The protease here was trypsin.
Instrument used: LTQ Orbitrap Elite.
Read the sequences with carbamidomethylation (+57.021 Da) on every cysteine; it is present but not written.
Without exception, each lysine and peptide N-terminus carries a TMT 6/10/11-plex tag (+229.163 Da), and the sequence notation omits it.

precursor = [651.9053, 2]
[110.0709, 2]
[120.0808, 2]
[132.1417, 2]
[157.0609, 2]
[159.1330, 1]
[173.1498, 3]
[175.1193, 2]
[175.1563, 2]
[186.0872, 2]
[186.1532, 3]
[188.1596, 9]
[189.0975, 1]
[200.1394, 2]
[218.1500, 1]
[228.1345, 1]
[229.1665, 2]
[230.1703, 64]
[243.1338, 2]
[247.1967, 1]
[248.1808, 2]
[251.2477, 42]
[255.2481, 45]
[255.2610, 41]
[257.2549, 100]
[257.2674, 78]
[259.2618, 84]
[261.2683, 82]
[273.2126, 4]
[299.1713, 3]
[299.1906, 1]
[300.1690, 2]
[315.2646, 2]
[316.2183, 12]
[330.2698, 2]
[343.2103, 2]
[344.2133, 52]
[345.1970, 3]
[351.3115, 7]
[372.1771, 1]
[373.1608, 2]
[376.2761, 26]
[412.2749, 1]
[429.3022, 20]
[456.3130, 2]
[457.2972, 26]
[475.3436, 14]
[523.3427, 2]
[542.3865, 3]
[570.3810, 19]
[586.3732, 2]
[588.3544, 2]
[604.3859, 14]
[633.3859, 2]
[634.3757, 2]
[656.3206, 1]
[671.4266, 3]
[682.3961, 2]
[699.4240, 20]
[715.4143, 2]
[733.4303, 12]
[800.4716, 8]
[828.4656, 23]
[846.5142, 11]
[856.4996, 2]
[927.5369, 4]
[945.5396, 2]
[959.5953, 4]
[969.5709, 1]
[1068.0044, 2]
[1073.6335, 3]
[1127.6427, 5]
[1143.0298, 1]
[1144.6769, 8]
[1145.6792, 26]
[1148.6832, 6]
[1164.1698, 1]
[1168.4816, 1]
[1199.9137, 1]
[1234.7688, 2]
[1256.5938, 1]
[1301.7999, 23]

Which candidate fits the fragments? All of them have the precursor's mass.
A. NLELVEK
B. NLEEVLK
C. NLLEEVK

C
In terms of matched b and y ions, the counts are 8 for A, 6 for B and 12 for C.

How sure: 0.99
Matched peaks: {"y1": 376.2761, "y2": 475.3436, "y3": 604.3859, "y4": 733.4303, "y5": 846.5142, "y6": 959.5953, "b1": 344.2133, "b2": 457.2972, "b3": 570.3810, "b4": 699.4240, "b5": 828.4656, "b6": 927.5369, "y3-H2O": 586.3732, "y4-H2O": 715.4143, "b4-NH3": 682.3961, "a1": 316.2183, "a2": 429.3022, "a3": 542.3865, "a4": 671.4266, "a5": 800.4716, "LEE internal": 372.1771, "tag ion": 230.1703}